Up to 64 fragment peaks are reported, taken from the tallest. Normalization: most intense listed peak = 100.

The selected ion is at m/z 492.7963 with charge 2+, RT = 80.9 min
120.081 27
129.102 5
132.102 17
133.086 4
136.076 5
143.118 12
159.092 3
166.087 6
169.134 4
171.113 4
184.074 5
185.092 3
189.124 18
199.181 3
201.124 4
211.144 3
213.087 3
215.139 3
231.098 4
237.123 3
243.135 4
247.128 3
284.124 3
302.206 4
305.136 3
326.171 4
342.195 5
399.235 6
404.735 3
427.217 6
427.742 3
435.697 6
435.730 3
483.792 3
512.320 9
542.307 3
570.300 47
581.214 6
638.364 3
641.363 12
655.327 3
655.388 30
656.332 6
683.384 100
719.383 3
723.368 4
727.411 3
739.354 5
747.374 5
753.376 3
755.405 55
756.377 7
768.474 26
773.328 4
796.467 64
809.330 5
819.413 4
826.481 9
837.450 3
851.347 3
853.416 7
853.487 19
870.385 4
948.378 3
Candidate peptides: {"ARVQDLIGL": 0.60, "REVGQLIGL": 0.20}
Another sequence also explains some of the peaks.
Measured neutral mass: 983.578 Da
Interpreted peaks (best match): 132.10 [y1+]; 171.11 [y2-H2O+]; 189.12 [y2+]; 302.21 [y3+]; 342.20 [b6++]; 483.79 [prec-H2O++]; 542.31 [a5+]; 570.30 [b5+]; 655.39 [a6+]; 683.38 [b6+]; 768.47 [a7+]; 796.47 [b7+]; 853.49 [b8+]

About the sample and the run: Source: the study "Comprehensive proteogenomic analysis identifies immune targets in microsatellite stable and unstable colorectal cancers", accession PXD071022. Sample source (organism): Homo sapiens. Sample details: material: primary tumor tissue (large intestine); clinical group: colorectal adenocarcinoma; extract: HLA class I peptides (W6/32 immunoprecipitation). Protease digestion: not performed. Analysis was carried out on Orbitrap Ascend.